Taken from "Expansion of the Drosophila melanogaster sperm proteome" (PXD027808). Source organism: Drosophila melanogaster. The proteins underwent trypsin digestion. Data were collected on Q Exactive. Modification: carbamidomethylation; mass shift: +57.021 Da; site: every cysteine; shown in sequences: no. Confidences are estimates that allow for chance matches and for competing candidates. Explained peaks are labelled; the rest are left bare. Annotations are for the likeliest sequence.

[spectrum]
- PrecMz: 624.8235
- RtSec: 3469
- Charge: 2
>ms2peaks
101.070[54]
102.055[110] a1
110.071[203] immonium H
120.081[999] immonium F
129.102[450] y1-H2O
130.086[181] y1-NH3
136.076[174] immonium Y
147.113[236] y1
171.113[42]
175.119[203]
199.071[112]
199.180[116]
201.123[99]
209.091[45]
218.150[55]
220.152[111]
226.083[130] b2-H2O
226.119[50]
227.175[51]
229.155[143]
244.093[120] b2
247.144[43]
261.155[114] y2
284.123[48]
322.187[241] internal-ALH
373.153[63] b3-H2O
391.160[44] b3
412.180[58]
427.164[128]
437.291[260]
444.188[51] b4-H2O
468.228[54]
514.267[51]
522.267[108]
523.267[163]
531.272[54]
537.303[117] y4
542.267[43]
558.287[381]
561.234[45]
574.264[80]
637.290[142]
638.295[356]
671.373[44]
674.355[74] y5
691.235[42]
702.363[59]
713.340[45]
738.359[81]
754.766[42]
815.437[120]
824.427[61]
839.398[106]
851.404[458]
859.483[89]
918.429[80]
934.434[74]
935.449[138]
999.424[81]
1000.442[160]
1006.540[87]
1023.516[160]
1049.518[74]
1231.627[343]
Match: ENFALHYLNK
Confidence: confident, 99%
Modified residues: none; Formula: C58H85N15O16; Calculated monoisotopic mass: 1247.6299 Da; Cleavages seen: 6 of 9; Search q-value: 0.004; Neutral mass: 1247.632 Da; Order taken from the database: E1-N2, A4-L5, Y7-L8